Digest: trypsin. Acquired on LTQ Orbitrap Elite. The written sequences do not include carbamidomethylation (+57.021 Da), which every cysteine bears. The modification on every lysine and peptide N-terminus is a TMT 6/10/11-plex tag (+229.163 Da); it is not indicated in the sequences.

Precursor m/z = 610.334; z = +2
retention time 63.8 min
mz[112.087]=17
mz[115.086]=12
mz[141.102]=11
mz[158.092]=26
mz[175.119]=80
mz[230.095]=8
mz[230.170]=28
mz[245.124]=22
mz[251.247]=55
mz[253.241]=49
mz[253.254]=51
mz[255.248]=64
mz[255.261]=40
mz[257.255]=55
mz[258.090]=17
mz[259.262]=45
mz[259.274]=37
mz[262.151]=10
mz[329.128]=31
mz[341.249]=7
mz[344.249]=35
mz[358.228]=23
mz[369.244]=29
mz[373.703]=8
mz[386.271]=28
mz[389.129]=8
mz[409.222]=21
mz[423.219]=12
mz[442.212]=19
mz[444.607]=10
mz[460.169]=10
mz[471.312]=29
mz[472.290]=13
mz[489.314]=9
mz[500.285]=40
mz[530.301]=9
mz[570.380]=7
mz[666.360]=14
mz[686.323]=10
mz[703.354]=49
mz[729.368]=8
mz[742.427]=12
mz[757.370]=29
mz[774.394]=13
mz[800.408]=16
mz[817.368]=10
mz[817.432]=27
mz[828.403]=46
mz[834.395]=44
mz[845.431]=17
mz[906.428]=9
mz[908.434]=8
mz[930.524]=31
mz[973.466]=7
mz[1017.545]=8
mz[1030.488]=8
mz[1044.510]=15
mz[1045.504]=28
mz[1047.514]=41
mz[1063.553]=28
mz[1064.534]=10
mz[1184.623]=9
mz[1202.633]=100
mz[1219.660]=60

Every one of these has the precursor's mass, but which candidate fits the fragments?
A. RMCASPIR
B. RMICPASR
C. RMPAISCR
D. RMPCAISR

Option D. Matching b and y ions: 5 for A, 5 for B, 4 for C and 8 for D.

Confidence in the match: 90%
Peak assignments: 175.12 -> y1+, 1219.66 -> precursor+, 703.35 -> y6+, 828.40 -> b5-NH3+, 834.40 -> y7+, 500.29 -> b2-NH3+, 329.13 -> int. PCA, 757.37 -> b4-NH3+, 386.27 -> b1+, 230.17 -> tag ion, 817.43 -> a5+, 158.09 -> y1-NH3+, 245.12 -> y2-NH3+, 442.21 -> int. PCAI, 845.43 -> b5+, 112.09 -> immonium R-NH3, 774.39 -> b4+, 423.22 -> b5++, 460.17 -> int. MPCA, 262.15 -> y2+, 686.32 -> y6-NH3+, 817.37 -> y7-NH3+, 489.31 -> a2+, 389.13 -> int. MPC